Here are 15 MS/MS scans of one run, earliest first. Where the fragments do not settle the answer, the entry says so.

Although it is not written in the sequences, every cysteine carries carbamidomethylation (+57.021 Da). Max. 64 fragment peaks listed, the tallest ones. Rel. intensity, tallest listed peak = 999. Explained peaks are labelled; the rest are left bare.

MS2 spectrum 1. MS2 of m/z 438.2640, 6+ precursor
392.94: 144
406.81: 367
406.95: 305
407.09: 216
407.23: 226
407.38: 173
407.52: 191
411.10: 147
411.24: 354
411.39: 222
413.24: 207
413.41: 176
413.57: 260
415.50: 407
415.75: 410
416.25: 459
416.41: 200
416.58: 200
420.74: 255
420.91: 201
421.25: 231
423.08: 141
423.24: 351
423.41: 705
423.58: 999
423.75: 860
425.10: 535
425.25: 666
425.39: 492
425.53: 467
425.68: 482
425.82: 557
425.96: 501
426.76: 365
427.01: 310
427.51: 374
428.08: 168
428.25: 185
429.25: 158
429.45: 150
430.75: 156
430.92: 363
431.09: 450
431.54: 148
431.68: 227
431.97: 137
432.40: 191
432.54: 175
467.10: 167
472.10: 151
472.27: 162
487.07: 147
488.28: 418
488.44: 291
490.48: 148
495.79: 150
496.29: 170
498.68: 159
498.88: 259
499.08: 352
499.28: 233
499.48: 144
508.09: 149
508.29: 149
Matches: not identified

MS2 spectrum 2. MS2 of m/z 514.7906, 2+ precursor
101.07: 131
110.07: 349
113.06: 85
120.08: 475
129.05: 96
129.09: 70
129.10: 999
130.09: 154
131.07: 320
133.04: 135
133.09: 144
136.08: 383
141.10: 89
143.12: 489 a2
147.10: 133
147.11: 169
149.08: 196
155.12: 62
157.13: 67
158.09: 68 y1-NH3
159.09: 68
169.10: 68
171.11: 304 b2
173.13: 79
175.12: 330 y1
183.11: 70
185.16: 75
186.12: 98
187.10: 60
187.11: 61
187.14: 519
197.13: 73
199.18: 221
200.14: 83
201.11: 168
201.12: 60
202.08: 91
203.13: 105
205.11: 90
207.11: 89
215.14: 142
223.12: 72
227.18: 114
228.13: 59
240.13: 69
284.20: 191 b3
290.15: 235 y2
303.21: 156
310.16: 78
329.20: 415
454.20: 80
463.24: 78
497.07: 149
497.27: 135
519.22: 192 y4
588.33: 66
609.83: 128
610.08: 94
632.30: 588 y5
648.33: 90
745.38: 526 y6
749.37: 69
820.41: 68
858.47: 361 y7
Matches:
#1 AVIILNDDR (prob. 0.95)
Bonds covered: 6 of 8

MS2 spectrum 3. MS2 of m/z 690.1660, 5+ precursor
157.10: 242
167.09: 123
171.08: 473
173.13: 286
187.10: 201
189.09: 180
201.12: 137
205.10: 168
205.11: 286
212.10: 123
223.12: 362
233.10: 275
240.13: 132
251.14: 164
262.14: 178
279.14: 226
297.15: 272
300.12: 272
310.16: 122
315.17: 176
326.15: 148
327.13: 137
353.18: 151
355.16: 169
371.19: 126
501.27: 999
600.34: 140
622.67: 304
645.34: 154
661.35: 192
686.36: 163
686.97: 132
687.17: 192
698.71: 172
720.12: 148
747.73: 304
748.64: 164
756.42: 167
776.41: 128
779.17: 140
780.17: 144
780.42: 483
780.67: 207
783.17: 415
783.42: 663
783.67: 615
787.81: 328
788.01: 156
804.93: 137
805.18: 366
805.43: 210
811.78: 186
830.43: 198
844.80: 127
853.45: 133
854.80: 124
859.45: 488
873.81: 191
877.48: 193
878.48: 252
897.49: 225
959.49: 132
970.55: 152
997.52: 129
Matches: unassigned

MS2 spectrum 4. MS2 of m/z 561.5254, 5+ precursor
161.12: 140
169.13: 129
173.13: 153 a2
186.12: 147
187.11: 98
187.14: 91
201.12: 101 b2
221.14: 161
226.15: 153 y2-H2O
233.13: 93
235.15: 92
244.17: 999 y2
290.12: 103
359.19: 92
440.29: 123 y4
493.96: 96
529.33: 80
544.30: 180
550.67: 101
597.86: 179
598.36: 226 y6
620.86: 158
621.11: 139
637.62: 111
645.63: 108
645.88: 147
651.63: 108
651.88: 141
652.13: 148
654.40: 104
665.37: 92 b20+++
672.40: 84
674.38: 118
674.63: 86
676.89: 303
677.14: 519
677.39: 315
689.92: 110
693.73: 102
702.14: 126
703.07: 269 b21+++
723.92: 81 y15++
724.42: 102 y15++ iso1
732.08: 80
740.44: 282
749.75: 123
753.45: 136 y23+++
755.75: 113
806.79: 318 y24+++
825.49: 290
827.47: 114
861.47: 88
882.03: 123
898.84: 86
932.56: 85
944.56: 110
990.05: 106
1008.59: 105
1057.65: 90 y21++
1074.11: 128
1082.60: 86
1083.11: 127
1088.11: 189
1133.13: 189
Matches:
#1 VTGKCGSVSVRLIPAPRGTGIVSAPVPK (prob. 0.90)
Bonds covered: 10 of 27

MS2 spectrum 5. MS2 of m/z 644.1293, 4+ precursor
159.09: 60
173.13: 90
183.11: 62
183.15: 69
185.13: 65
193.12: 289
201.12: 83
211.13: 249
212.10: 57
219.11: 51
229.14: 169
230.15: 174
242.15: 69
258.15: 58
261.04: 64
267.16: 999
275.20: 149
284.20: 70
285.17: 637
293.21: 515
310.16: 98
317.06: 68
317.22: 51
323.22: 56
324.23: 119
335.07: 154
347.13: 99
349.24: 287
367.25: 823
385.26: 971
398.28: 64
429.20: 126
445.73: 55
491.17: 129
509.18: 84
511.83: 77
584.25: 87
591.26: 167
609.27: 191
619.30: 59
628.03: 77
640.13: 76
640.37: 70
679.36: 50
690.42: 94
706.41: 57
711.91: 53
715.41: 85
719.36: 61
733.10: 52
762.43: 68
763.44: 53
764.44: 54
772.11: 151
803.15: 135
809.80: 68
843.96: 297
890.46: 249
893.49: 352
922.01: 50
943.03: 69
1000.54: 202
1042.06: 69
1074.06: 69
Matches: none found

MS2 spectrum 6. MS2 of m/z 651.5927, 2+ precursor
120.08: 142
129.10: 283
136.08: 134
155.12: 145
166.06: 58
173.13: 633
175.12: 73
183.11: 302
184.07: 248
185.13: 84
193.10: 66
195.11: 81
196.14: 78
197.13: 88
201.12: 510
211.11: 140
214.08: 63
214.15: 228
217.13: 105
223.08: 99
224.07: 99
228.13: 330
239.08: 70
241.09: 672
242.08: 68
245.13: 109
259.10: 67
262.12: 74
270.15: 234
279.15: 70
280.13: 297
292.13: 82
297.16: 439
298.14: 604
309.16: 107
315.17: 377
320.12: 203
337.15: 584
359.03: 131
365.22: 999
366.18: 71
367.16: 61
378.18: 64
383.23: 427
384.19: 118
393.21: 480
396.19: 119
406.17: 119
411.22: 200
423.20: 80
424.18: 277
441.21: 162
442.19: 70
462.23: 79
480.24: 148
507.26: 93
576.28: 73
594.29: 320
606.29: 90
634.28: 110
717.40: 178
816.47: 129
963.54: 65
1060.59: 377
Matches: unassigned

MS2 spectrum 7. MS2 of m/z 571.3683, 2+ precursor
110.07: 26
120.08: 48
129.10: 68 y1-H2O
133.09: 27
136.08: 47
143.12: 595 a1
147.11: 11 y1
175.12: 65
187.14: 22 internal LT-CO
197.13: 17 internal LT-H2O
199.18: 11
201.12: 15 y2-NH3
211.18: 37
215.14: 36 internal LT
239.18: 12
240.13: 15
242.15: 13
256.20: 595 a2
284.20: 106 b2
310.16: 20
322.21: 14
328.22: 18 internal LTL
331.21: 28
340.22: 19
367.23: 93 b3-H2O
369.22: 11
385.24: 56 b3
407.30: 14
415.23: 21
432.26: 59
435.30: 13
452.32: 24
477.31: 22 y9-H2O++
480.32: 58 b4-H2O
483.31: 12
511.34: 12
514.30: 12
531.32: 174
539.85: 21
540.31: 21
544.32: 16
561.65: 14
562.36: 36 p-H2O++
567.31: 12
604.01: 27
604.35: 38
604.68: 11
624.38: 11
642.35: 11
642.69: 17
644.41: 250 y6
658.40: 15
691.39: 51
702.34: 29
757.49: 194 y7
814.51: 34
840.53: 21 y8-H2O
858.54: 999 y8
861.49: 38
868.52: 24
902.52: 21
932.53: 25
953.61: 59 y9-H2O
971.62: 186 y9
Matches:
#1 K(ac)LTLANKLAK (prob. 0.85)
#2 something unlisted (prob. 0.15)
Bonds covered: 5 of 9
Probably co-isolated: QIQAVIQAGIFQQLR [z=3] - y1 (175.12); b2 (242.15); b5 (540.31); y4 (544.32); y5 (691.39); y7 (861.49); y8 (932.53)

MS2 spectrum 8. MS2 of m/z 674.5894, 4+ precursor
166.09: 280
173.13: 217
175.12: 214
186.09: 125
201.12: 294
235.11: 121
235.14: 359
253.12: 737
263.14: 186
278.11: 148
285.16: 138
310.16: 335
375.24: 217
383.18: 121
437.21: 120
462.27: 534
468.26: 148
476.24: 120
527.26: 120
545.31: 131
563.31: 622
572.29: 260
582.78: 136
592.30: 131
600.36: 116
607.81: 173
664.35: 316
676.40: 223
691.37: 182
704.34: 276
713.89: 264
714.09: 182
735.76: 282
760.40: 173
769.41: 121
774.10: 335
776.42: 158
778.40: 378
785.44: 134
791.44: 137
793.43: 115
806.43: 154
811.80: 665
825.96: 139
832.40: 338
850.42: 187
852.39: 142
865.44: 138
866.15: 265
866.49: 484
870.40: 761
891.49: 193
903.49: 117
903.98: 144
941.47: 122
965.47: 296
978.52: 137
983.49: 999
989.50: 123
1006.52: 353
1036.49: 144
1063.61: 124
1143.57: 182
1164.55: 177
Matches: none found

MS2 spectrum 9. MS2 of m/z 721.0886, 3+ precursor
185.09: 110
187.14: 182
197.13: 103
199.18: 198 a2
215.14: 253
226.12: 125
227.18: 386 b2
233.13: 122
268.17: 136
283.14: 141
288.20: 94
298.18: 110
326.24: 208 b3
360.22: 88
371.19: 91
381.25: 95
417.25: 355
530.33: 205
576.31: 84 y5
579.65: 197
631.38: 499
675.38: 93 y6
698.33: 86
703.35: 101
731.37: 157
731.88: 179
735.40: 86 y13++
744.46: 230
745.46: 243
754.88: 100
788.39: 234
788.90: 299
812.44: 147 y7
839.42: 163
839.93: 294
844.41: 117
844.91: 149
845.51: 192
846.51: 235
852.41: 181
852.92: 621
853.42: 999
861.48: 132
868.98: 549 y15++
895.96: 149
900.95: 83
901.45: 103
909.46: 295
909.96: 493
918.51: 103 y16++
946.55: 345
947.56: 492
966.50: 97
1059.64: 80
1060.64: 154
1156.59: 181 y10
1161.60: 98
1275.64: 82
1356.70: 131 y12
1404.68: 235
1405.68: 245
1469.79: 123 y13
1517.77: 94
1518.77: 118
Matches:
#1 LLVVPK(ac)LTVCALHVTQTAR (prob. 0.99)
Bonds covered: 9 of 18
Probably co-isolated: GDKPTTIVREFTDNELITTLTIGNVK [z=4] - y3 (360.22); y4 (417.25); y5 (530.33); y6 (631.38); y7 (744.46); y8 (845.51); y9 (946.55); y10 (1059.64)

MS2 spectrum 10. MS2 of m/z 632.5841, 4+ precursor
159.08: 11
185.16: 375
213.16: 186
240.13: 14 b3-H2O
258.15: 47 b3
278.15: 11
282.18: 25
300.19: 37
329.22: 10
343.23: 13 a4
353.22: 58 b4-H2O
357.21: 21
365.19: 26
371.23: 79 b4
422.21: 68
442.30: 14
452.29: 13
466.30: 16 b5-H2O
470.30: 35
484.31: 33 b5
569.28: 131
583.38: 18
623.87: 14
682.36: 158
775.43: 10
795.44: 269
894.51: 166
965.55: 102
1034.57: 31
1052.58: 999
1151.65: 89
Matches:
#1 AVSLLKESTFPDIRAVPHMVCR as its M+1 isotope (prob. 0.35)
#2 something unlisted (prob. 0.65)
Probably co-isolated: IVSAVLLFGSMK [z=2] - b2 (213.16); y2 (278.15); b3 (300.19); y3 (365.19); y4 (422.21); b5 (470.30); y5 (569.28); b6 (583.38); y6 (682.36); y7 (795.44); y8 (894.51); y9 (965.55); y10 (1052.58); y11 (1151.65)

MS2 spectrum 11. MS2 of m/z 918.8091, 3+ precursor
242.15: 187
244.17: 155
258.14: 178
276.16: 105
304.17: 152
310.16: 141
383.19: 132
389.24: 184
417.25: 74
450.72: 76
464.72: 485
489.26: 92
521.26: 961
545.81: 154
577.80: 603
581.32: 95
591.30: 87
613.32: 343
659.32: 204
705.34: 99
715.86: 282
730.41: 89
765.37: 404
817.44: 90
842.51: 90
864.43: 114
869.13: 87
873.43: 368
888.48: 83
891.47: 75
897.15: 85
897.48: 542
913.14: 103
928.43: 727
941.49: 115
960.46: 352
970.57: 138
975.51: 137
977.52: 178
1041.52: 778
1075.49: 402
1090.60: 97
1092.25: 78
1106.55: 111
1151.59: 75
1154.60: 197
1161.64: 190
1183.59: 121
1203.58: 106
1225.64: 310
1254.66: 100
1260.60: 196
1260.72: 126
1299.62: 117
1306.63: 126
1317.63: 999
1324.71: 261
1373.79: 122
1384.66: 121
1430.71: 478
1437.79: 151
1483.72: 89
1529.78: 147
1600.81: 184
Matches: unassigned

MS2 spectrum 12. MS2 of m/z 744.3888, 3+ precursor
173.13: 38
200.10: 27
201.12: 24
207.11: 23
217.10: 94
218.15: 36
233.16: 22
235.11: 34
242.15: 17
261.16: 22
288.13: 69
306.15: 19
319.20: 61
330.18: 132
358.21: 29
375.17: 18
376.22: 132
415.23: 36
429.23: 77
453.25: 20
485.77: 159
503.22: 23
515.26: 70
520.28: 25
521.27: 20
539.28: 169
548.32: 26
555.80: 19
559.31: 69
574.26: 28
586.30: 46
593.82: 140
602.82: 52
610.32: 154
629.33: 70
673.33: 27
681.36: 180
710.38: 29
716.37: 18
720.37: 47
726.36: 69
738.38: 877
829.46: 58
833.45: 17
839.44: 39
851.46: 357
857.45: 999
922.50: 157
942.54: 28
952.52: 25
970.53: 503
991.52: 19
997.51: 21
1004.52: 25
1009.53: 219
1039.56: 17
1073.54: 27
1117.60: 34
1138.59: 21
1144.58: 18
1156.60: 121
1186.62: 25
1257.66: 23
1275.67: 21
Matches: unidentified

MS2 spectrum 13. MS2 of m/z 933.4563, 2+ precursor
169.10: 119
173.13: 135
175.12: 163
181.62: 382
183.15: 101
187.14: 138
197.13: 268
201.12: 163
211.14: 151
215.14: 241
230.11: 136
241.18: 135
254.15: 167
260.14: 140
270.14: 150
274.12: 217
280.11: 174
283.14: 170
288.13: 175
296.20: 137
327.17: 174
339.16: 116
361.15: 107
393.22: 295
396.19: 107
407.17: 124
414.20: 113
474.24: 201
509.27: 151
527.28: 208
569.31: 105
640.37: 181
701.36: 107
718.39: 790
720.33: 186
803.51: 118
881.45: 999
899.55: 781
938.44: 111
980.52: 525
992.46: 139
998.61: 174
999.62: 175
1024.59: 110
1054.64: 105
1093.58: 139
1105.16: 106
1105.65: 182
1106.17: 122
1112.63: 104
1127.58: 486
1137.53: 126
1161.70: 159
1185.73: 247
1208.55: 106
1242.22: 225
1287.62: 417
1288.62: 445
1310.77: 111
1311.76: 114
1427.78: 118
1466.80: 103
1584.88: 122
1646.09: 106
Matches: unidentified

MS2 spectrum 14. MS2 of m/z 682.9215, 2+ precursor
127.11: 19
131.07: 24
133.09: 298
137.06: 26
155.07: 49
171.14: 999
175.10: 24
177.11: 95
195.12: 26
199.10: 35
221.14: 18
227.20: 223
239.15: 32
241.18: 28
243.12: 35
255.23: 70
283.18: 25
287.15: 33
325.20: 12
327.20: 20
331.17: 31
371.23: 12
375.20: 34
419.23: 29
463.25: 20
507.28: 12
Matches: none found

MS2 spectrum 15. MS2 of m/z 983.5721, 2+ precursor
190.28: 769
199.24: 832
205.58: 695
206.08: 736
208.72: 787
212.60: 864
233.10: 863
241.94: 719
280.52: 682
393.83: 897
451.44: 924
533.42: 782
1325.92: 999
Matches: not identified

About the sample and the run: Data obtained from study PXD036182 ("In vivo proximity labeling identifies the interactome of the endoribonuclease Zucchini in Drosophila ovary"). The sample was sourced from Drosophila melanogaster. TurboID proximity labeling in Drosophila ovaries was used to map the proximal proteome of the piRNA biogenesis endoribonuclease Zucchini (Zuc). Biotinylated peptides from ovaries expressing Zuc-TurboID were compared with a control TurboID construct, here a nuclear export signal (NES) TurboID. Ovaries lysed in SDS, acetone precipitated, urea denatured, reduced, alkylated, trypsin digested; biotinylated peptides enriched on streptavidin beads and eluted with acetonitrile/TFA; label-free LC-MS/MS on Orbitrap Eclipse. Experimental condition: material: ovary; genotype: transgenic Zucchini-TurboID; treatment: bait: Zucchini-TurboID; extract: streptavidin-enriched biotinylated peptides. Enzyme used for proteolysis: trypsin. Spectra were recorded on Orbitrap Eclipse using HCD fragmentation.